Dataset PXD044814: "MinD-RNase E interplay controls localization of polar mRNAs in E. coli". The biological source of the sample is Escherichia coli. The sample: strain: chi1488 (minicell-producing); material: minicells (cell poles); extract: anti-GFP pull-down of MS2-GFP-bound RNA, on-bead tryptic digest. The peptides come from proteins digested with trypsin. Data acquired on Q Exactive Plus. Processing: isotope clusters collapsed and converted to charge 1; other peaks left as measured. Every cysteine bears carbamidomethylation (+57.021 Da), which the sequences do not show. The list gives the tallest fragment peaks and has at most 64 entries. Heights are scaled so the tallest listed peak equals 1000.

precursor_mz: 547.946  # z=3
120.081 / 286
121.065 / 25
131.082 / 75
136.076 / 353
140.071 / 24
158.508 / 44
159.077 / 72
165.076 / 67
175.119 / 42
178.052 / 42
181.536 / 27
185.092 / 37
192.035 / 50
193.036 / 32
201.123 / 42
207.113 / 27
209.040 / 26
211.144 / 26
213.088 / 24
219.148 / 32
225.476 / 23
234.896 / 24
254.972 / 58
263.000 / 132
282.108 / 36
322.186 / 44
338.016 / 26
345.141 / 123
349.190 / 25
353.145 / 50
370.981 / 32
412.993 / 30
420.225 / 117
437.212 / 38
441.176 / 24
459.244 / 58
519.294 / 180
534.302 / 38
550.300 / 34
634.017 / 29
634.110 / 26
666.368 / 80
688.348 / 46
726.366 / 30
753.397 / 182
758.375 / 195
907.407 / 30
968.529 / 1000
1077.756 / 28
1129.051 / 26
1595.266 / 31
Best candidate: ETSAADVPLAIDHFR
Assignment confidence: highly likely, 90%
Intensity explained: 40% | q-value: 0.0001
Assignments:
mz,ion
968.529,y8
120.081,immonium F
345.141,int. SAAD
459.244,y3
322.186,y2
175.119,y1
534.302,y9²⁺
437.212,int. AIDH
213.088,b2-H2O